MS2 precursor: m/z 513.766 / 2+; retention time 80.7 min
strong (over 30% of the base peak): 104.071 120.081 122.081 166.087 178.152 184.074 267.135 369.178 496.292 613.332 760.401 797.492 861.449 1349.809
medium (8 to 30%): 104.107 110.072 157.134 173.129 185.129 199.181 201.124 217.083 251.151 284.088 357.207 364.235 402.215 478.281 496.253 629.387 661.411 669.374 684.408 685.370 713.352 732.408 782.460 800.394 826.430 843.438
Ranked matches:
- DERVLFTF - 0.98
Modifications: none
Peak assignments:
- 120.081: immonium F
- 166.087: y1
- 217.083: a2
- 267.135: y2
- 613.332: b5
- 732.408: a6
- 760.401: b6
- 782.460: y6
- 843.438: b7-H2O
- 861.449: b7

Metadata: The specimen is from Homo sapiens. Immunopeptidomics of HLA class I peptides from HCT116 colon cancer cells treated with the PRMT5 inhibitor T1-44 or DMSO vehicle. The aim is to find retained-intron-derived peptides presented on MHC class I after PRMT5 inhibition. Conditions of this sample: strain: HCT116; material: colon cancer cells. No protease digestion was performed before the peptides were measured. The measurements were made on Orbitrap Fusion Lumos.